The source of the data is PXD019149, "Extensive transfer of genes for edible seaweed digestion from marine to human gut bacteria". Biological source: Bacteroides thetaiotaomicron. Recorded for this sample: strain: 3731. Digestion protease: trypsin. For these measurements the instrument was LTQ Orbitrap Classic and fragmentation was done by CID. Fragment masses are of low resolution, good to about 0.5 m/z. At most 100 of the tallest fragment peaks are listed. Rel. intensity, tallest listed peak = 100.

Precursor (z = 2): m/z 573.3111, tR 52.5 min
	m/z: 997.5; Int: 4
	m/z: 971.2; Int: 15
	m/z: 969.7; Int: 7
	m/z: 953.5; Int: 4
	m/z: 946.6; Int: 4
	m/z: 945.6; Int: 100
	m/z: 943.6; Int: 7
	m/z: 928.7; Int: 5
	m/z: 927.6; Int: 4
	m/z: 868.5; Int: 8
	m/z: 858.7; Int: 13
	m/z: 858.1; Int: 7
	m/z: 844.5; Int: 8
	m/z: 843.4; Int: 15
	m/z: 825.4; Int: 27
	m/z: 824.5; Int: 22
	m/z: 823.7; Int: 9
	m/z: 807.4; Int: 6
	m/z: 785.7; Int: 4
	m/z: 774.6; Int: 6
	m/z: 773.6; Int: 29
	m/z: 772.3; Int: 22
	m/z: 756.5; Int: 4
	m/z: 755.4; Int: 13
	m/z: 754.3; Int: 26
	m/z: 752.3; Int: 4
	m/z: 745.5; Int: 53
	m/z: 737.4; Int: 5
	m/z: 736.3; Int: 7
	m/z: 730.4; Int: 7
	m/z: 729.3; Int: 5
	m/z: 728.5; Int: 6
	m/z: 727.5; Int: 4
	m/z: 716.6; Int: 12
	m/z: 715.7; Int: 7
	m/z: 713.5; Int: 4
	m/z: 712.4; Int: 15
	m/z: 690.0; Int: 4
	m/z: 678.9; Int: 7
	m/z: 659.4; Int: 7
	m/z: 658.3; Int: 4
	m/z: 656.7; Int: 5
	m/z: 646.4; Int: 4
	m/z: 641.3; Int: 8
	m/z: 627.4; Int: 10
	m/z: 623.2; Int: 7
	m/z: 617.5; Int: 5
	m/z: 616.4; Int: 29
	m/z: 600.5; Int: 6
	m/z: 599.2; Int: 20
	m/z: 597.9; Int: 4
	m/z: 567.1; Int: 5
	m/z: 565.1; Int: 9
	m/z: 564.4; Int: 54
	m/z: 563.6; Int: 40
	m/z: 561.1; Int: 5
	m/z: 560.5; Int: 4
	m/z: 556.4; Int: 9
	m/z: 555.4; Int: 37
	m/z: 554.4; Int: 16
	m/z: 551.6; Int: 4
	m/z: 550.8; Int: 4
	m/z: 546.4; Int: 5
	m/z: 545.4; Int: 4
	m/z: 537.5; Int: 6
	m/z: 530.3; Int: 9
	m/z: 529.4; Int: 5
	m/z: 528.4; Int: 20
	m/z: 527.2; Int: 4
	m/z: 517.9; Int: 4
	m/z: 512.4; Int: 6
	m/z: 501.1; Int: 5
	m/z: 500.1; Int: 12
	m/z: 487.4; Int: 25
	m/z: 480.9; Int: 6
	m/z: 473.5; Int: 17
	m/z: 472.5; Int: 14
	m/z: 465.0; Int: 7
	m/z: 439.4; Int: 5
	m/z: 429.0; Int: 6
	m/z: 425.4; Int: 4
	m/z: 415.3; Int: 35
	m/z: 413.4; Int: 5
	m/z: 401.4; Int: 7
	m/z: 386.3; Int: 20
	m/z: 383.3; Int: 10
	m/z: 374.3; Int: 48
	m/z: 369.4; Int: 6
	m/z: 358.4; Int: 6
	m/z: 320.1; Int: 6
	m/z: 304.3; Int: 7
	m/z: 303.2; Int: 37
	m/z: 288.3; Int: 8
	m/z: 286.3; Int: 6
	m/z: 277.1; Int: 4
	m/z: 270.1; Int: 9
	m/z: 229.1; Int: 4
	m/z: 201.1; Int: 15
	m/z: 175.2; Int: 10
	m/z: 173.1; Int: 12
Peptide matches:
1. SISIEELAQR - very strong, 99%
Formula: C48H84N14O18 | Calculated monoisotopic mass: 1144.6088 Da | Precursor mass error: -1.0 ppm | Share of listed intensity explained: 50% | Measured neutral mass: 1144.608 Da | Residues the ladder does not order: S1-I2
Identified fragments:
* 945.6 = y8
* 564.4 = precursor-18^2
* 745.5 = y6
* 374.3 = y3
* 303.2 = y2
* 616.4 = y5
* 825.4 = b8-18
* 754.3 = b7-18
* 487.4 = y4
* 772.3 = b7
* 473.5 = y8^2
* 201.1 = b2
* 843.4 = b8
* 858.7 = y7
* 755.4 = b7-18 iso1
* 173.1 = a2
* 175.2 = y1
* 383.3 = b4-18
* 530.3 = b5
* 270.1 = b3-18
* 844.5 = b8 iso1
* 288.3 = b3
* 641.3 = b6-18
* 401.4 = b4
* 659.4 = b6
* 512.4 = b5-18
* 617.5 = y5 iso1
* 727.5 = y6-18
* 946.6 = y8 iso1
* 927.6 = y8-18
* 953.5 = b9-18